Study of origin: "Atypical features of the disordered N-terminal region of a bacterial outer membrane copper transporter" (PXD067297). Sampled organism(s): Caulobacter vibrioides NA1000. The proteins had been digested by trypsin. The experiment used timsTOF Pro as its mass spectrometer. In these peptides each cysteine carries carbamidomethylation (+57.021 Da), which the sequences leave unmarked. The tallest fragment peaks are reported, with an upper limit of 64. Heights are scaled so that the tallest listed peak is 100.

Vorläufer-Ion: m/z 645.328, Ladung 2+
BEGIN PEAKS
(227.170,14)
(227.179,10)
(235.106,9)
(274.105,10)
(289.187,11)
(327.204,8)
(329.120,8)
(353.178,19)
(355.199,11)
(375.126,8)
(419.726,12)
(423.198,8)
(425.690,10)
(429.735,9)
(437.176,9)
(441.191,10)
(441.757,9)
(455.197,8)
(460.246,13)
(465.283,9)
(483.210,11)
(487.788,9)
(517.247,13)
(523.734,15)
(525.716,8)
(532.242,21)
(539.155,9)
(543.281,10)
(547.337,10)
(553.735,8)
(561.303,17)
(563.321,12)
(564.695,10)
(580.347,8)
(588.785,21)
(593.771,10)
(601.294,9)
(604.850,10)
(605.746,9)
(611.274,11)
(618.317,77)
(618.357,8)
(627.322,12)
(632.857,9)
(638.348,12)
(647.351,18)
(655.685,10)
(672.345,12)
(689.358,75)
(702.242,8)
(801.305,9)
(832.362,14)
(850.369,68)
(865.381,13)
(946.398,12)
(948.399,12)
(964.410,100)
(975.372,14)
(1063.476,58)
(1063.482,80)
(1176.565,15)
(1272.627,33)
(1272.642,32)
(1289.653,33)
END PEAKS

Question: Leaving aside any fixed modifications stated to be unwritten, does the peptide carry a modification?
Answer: Yes. What should be reported: deamidation on N4.

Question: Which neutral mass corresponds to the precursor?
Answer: With 1.00728 as the proton mass, (m/z − 1.00728) × 2 = 1288.641 Da.

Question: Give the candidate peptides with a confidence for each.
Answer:
#1 ILVN(deam)CAGTGNAAK - confident, 98%

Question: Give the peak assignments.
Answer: 227.18 -> b2, 289.19 -> y3, 460.25 -> y5, 523.73 -> y11-NH3++, 532.24 -> y11++, 543.28 -> y6-H2O, 561.30 -> y6, 588.79 -> y12++, 601.29 -> b5, 618.32 -> y7, 672.35 -> b6, 689.36 -> y8, 832.36 -> y9-NH3, 946.40 -> y10-H2O, 964.41 -> y10, 1063.48 -> y11, 1176.57 -> y12, 1289.65 -> precursor

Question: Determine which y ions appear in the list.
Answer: y3, y5, y6, y7, y8, y10, y11 and y12.

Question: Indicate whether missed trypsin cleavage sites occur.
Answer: Zero.

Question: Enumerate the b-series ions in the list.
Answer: b2, b5 and b6.